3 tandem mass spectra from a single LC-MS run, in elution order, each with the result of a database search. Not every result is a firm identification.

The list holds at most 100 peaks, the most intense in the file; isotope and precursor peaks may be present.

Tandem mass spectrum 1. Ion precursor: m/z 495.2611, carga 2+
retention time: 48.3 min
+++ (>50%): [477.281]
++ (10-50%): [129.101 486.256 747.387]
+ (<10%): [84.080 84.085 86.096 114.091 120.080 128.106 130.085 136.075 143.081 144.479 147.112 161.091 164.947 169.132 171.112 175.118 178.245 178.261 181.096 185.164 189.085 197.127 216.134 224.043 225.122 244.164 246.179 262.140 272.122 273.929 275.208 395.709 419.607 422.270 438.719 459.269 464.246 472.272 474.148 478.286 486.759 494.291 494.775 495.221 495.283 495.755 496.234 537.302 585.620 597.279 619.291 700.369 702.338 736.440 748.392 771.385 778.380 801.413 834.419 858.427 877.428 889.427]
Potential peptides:
#1 LEDKLEDK [moderate, 70%]
#2 LEKDLEDK [very low, 5%]
Marked peaks (top candidate): 84.080 (Imm-K-17); 86.096 (Imm-L/I); 129.101 (y1-18); 130.085 (y1-17); 147.112 (y1); 225.122 (b2-18); 262.140 (y2); 438.719 (y7^2); 486.256 (b4); 747.387 (y6); 748.392 (y6+i); 858.427 (y7-18)

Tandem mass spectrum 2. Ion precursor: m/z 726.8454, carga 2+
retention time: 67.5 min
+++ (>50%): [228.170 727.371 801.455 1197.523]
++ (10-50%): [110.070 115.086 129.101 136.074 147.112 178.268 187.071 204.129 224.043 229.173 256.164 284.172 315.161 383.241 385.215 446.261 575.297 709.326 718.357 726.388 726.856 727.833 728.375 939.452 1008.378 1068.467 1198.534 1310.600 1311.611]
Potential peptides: unassigned

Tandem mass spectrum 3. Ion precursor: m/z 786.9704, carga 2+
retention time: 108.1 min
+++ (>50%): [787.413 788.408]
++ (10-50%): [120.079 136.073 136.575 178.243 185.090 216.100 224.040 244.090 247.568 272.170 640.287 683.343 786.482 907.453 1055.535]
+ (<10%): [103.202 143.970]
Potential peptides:
#1 GLSPRKLLEHVAPR [low, 55%]
Marked peaks: 272.170 (y2)

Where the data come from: The sample: organism: Saccharomyces cerevisiae. Proteins were cut into peptides with trypsin. For these spectra the fragmentation method was HCD.